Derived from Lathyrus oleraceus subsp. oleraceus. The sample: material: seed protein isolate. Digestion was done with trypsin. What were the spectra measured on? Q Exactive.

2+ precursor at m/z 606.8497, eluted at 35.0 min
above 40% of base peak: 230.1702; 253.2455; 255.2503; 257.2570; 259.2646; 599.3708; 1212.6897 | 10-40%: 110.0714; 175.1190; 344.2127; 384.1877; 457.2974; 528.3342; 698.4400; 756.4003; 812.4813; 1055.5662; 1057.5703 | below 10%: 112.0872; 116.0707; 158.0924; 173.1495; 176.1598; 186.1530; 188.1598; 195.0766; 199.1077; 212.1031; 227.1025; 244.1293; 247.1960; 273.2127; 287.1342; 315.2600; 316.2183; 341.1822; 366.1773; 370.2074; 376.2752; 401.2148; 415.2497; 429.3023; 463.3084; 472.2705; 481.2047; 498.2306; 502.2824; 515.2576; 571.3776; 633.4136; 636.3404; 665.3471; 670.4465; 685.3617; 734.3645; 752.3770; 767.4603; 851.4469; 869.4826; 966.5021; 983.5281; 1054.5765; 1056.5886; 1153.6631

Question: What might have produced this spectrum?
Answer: (+229.16)-NLAAVNPER
Chance of being right: 99%
Not ruled out: none

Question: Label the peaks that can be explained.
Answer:
112.0872 → R-NH3 immonium
158.0924 → y1-NH3+
175.1190 → y1+
230.1702 → intact tag
287.1342 → y2-NH3+
316.2183 → a1+
344.2127 → b1+
384.1877 → y3-NH3+
401.2148 → y3+
429.3023 → a2+
457.2974 → b2+
498.2306 → y4-NH3+
515.2576 → y4+
528.3342 → b3+
571.3776 → a4+
599.3708 → b4+
670.4465 → a5+
685.3617 → y6+
698.4400 → b5+
756.4003 → y7+
812.4813 → b6+
869.4826 → y8+
1212.6897 → precursor+

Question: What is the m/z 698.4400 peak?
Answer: The peak at m/z 698.4400 is assigned to b5+, which represents the first 5 residues (NLAAV), charge 1+.

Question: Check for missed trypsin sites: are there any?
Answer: No.